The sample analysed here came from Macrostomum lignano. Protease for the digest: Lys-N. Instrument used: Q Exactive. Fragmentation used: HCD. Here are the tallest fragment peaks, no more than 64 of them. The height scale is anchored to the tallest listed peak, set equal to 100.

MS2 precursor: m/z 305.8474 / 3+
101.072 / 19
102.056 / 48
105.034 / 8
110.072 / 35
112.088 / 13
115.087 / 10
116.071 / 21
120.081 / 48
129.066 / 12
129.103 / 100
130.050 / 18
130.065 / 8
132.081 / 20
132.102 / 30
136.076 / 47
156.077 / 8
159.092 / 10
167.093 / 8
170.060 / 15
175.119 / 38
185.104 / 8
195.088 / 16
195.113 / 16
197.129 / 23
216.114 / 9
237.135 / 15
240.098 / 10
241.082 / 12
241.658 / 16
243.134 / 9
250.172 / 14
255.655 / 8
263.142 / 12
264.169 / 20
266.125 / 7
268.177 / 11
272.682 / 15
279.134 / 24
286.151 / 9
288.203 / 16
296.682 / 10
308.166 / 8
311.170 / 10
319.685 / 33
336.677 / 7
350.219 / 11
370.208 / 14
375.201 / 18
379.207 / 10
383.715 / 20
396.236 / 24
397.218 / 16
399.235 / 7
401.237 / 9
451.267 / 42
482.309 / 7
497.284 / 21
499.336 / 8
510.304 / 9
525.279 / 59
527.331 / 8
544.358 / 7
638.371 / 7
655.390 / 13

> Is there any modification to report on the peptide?
None to report.

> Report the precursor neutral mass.
That works out to 914.520 Da: (m/z − 1.00728) × 3.

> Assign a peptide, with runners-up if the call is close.
KRELQEL
Confidence: highly likely

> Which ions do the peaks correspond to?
[(132.102, "y1"), (527.331, "b4"), (264.169, "b4^2"), (655.390, "b5"), (243.134, "y2-H2O"), (268.177, "b2-NH3"), (396.236, "b3-H2O"), (397.218, "b3-NH3"), (510.304, "b4-NH3"), (255.655, "b4-NH3^2"), (638.371, "b5-NH3"), (319.685, "b5-NH3^2"), (383.715, "b6-H2O^2"), (499.336, "a4"), (101.072, "imm Q"), (102.056, "imm E"), (112.088, "imm R-NH3")]

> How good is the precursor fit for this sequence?
Compared with the calculated m/z (305.8468), the error amounts to +2.0 ppm.

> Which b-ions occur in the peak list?
b4 and b5.